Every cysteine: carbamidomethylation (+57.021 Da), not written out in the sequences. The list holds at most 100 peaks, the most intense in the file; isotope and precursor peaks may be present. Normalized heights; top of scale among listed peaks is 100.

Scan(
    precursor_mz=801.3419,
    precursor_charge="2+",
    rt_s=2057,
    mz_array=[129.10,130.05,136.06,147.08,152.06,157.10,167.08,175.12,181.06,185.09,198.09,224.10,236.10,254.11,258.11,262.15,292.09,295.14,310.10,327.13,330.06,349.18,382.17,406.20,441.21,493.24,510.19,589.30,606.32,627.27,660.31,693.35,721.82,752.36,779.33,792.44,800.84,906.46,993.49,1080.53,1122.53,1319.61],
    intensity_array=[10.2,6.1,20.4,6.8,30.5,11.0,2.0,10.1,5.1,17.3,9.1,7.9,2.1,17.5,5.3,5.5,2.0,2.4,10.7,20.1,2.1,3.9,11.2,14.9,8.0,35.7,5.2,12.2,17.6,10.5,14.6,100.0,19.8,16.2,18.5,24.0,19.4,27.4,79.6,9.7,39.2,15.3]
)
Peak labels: {"175.12": "y(1)", "262.15": "y(2)", "349.18": "y(3)", "406.20": "y(4)", "493.24": "y(5)", "606.32": "y(6)", "693.35": "y(7)", "906.46": "y(9)", "993.49": "y(10)", "1122.53": "y(11)", "185.09": "b(2)", "589.30": "y(6)-NH3", "1319.61": "y(13)-H3PO4", "660.31": "y(13)-H3PO4²⁺", "167.08": "b(2)-H2O", "254.11": "b(3)-H3PO4", "382.17": "b(4)-H3PO4", "157.10": "a(2)", "752.36": "prec-H3PO4²⁺", "258.11": "QE internal"}
Peptide call: SPS[Phospho]QESNVSLSGSSR (confidence 0.98)
Mods: phosphorylation on S3
Theoretical neutral mass: 1600.6730 Da
Precursor error: -2.3 ppm
Explained intensity: 65%
Bond coverage: 11 of 14
Source protein: Transcription factor HIVEP3 (HIVEP3, Q5T1R4)
Species: Homo sapiens
Precursor neutral mass: 1600.669 Da

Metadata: Sample: Homo sapiens. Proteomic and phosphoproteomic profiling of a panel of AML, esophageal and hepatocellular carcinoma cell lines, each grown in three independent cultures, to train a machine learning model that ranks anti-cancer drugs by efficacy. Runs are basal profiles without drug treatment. Sample conditions: material: cancer cell line. Proteins were cut into peptides with trypsin. Acquisition instrument: Q Exactive Plus.